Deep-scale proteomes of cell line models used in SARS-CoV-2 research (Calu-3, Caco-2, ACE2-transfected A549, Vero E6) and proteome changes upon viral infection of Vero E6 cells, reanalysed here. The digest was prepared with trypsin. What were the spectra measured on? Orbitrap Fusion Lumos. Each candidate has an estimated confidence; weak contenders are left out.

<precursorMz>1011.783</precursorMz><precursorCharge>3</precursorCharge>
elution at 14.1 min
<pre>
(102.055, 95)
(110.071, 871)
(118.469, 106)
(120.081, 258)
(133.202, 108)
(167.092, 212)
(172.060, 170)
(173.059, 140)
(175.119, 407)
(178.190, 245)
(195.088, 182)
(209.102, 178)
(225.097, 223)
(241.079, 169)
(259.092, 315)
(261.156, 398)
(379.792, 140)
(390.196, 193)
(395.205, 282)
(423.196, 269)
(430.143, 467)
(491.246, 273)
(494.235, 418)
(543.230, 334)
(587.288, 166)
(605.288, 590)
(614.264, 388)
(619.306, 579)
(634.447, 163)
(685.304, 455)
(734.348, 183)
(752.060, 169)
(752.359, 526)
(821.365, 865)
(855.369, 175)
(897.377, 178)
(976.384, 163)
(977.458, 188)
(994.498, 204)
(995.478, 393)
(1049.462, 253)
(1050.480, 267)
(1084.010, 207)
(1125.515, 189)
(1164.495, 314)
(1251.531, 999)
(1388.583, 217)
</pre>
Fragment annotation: y1 at 175.119 | y5 at 619.306 | y7 at 821.365 | y9 at 1049.462 | y10 at 1164.495 | y11 at 1251.531 | y12 at 1388.583 | y15++ at 855.369 | b4 at 423.196 | b5 at 494.235 | a4 at 395.205 | imm. E at 102.055 | imm. H at 110.071 | imm. F at 120.081
Proposed sequence: DLGHAQM(ox)VVDELFSSHSDLDSDSELDR
Est. probability: 0.90
Mods: oxidation on M7 | Intensity explained: 42% | Backbone bonds with an ion: 10 of 26 | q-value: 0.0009 | Measured neutral mass: 3032.327 Da | Residues the ladder does not order: D1-H4, Q6-L12, F13-S15, L19-D20, S21-D22, S23-D26